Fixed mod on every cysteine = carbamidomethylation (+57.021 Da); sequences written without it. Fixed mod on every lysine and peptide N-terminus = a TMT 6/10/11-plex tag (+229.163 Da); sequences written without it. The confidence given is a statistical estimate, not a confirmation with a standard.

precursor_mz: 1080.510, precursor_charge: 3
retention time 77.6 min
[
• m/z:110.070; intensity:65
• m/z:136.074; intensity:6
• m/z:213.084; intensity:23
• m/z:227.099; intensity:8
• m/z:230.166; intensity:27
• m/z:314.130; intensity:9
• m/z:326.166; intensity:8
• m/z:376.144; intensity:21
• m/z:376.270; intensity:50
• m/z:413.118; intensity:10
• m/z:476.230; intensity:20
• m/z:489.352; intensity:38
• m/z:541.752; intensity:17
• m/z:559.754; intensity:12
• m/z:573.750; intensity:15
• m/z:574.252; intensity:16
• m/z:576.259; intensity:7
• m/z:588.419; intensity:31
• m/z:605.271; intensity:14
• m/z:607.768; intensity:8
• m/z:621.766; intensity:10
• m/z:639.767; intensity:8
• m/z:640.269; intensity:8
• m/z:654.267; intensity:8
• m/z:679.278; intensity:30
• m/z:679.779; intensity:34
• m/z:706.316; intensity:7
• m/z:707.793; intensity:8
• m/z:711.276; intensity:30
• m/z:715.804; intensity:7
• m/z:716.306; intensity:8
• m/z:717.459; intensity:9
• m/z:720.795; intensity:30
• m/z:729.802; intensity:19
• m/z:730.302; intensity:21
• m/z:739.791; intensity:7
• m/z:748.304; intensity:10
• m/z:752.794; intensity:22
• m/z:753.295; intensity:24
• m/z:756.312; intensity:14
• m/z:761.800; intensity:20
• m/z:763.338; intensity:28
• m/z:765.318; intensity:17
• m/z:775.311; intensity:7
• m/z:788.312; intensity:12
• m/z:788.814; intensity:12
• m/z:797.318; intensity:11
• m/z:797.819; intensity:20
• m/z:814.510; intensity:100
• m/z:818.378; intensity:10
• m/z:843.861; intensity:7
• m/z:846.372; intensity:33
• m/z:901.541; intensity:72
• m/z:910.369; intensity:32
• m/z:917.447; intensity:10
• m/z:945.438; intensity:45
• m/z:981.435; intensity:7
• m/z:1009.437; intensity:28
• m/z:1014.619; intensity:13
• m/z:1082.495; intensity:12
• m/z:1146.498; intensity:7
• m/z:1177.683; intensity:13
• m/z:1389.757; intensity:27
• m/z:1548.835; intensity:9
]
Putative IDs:
#1 MDETGM[Oxidation]VHCDTAVGTPDYISPEVLK (confidence 0.99)
Chemical formula: C133[13C]8H225N31[15N]2O47S3
Theoretical neutral mass: 3238.5602 Da
Intensity explained: 75%
Backbone bonds with an ion: 19 of 24
From protein: Rho-associated protein kinase 2 (Rock2, P70336)
Measured neutral mass: 3238.508 Da
Assigned peaks:
110.070  immonium H
136.074  immonium Y
213.084  internal PD
227.099  internal PE
230.166  whole tag
314.130  internal TPD
326.166  internal PEV
376.144  internal PDY
376.270  y1
413.118  internal HCD
476.230  b2
489.352  y2
573.750  b8^2+
574.252  b8^2+ M+1
576.259  internal PDYIS
588.419  y3
605.271  b3
706.316  b4
711.276  b10^2+
717.459  y4
752.794  b11-H2O^2+
753.295  b11-H2O^2+ M+1
761.800  b11^2+
763.338  b5
788.312  b12-H2O^2+
788.814  b12-H2O^2+ M+1
797.318  b12^2+
797.819  b12^2+ M+1
814.510  y5
846.372  b6-CH4SO
901.541  y6
910.369  b6
945.438  b7-CH4SO
981.435  a7
1009.437  b7
1014.619  y7
1082.495  b8-CH4SO
1146.498  b8
1177.683  y8
1389.757  y10

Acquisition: Species: Mus musculus. The sample: run type: fraction series; material: striatum; mixed conditions: vehicle + L-dopa and sitagliptin + L-dopa; fraction: fraction 09. Digestion: trypsin. Fragmentation by HCD; spectra measured on Orbitrap Exploris 240.